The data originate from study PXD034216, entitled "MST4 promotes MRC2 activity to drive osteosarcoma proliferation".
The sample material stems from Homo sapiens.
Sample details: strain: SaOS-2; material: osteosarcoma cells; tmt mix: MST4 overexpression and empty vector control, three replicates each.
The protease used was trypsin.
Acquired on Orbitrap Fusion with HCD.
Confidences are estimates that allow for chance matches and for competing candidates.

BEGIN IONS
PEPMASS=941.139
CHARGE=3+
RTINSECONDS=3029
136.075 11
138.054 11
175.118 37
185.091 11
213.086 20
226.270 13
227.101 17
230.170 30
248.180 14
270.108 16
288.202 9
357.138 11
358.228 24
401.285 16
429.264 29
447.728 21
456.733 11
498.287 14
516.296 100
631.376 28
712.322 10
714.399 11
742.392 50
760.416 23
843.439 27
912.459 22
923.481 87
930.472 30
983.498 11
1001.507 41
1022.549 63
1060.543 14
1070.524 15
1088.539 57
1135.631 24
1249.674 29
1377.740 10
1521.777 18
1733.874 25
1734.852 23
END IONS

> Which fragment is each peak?
175.12 -> y1+, 288.20 -> y2+, 401.29 -> y3+, 631.38 -> y5+, 760.42 -> y6+, 923.48 -> y7+, 1022.55 -> y8+, 1135.63 -> y9+, 1249.67 -> y10+, 1377.74 -> y11+, 1521.78 -> y13+, 1733.87 -> y15+, 358.23 -> b1+, 429.26 -> b2+, 516.30 -> b3+, 742.39 -> b5+, 843.44 -> b6+, 930.47 -> b7+, 1001.51 -> b8+, 1088.54 -> b9+, 498.29 -> b3-H2O+, 912.46 -> b7-H2O+, 983.50 -> b8-H2O+, 1070.52 -> b9-H2O+, 714.40 -> a5+, 1060.54 -> a9+, 185.09 -> internal SP, 213.09 -> internal PD, 227.10 -> internal PE, 270.11 -> internal PDG, 357.14 -> internal SPDG, 136.08 -> imm Y, 230.17 -> tag ion

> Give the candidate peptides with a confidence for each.
[TMT6plex]-QASPETSASPDGSQNLVYETELLR
Match probability: 99%

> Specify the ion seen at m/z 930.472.
The signal at m/z 930.472 corresponds to b7+, namely the first 7 residues (QASPETS), charge 1+.

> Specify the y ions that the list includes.
y1, y2, y3, y5, y6, y7, y8, y9, y10, y11, y13 and y15.